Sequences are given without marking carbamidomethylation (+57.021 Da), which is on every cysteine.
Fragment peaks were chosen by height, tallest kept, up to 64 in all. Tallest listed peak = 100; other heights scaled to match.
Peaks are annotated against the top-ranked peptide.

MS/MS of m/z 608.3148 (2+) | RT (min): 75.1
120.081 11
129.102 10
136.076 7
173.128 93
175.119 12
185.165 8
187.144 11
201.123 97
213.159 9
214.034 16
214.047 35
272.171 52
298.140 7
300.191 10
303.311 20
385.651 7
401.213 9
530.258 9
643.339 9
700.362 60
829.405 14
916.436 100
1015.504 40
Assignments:
173.128 a(2)
175.119 y(1)
185.165 LV-28 internal
201.123 b(2)
213.159 LV internal
272.171 y(2)
300.191 b(3)
401.213 y(3)
530.258 y(4)
643.339 y(5)
700.362 y(6)
829.405 y(7)
916.436 y(8)
1015.504 y(9)
Peptide: SLVSEGLQ[Deamidated]EPR
Certainty: 99%
Chemical formula: C51H86N14O20 | Share of listed intensity explained: 81% | Cleavages seen: 9 of 10 | Source protein: Prolow-density lipoprotein receptor-related protein 1 (Lrp1, A0A2B4SF45) | Taxon: Stylophora pistillata | Neutral mass: 1214.615 Da | Stretches of unproven order: S1-L2

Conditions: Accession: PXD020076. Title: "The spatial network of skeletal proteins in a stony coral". The sample was obtained from Stylophora pistillata. Experimental condition: material: skeleton (cleaned skeletal powder); treatment: BS3 cross-linking; extract: EDTA-soluble skeletal organic matrix. Proteolysis: trypsin. What were the spectra measured on? Q Exactive HF.